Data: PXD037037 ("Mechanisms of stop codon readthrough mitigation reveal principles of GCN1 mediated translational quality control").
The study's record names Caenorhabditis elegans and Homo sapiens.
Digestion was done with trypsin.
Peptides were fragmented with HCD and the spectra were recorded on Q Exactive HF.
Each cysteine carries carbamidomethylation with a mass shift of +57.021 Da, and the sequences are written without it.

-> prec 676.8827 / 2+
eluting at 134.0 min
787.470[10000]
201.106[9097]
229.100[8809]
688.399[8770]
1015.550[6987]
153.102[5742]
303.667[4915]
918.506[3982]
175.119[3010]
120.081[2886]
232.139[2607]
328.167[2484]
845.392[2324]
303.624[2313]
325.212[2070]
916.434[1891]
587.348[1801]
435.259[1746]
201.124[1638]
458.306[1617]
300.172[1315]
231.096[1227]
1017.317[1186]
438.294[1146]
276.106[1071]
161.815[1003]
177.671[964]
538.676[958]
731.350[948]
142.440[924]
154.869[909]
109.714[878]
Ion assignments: y1 = 175.119, y2 = 232.139, y4 = 458.306, y5 = 587.348, y6 = 688.399, y7 = 787.470, y8 = 918.506, y9 = 1015.550, b4 = 435.259, int. PM-CO = 201.106, int. VT = 201.124, int. PM = 229.100, int. TE = 231.096, int. PMV = 328.167
Top hit: (pyro)-QIIPMVTELIGR (very high)
Modifications: cyclisation to pyroglutamate on the N-terminus; Chemical formula: C61H105N15O17S; Mass error: -1.9 ppm; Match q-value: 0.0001; Protein: Mitochondrial ribosome-associated GTPase 1 (MTG1, Q9BT17); Taxon: Homo sapiens; Order not fixed by the main ion series: Q1-I3